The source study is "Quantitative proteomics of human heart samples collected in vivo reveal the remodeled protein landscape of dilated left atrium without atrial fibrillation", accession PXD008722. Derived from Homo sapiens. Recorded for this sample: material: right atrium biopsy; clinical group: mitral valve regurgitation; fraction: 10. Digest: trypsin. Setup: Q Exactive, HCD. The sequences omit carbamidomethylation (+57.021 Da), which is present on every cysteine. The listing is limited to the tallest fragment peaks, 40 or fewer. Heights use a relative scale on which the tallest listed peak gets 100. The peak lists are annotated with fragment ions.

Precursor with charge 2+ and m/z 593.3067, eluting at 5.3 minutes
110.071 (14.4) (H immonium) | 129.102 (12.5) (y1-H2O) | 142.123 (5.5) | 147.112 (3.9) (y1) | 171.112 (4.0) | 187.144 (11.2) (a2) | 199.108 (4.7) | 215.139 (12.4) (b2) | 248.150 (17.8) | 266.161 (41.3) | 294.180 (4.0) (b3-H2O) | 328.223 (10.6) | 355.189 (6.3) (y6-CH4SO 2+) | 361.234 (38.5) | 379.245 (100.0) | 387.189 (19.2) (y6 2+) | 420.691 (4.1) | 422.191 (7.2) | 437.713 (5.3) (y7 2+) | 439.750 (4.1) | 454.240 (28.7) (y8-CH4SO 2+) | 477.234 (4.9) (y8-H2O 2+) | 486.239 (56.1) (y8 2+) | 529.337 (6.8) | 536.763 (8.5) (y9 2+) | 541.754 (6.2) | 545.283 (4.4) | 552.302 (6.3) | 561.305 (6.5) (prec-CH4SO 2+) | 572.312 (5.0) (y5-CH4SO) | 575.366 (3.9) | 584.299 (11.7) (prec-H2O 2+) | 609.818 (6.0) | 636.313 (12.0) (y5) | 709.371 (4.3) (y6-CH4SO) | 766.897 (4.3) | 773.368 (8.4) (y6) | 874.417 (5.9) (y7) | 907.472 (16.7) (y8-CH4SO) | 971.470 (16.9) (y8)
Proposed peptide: LTPTHGEM[Oxidation]RK [99%]
Mods: oxidation on M8
Chemical formula: C49H84N16O16S
Calculated mass: 1184.5972 Da
Error: +1.4 ppm
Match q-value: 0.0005
Source protein: ATP-binding cassette sub-family F member 1 (ABCF1, Q8NE71)
Protein's organism: Homo sapiens
Measured neutral mass: 1184.599 Da
Order not shown by the fragments: G6-R9